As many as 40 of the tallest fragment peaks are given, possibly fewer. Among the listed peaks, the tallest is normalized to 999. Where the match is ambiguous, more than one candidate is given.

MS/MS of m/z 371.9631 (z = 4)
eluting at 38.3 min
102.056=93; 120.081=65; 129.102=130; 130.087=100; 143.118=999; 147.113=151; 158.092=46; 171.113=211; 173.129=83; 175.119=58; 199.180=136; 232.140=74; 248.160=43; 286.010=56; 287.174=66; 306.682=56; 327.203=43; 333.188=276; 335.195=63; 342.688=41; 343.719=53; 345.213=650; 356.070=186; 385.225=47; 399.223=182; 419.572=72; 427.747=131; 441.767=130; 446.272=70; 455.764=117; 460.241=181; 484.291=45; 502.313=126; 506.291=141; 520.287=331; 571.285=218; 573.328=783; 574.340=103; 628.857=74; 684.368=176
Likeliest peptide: DRIQRQLEITGR
How sure: secure
Modifications: none
Calculated monoisotopic mass: 1483.8219 Da
Precursor error: +0.9 ppm
Matched intensity: 20%
Bond coverage: 7 of 11
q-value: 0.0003
Species: Mus musculus
Observed mass: 1483.823 Da
Order not shown by the fragments: D1-R5
Peak assignments: 102.056 immonium E, 158.092 y1-NH3, 175.119 y1, 232.140 y2, 333.188 y3, 335.195 b5++, 399.223 b6++, 446.272 y4, 455.764 b7++, 520.287 b8++

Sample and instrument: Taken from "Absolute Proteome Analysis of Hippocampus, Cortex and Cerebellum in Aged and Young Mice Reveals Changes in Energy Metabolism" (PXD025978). Sample origin: Mus musculus. Experimental condition: strain: C57BL/10J; extract: SDS lysate, MED FASP LysC and trypsin digest. The digest was prepared with trypsin. Data were collected with HCD fragmentation on Q Exactive HF.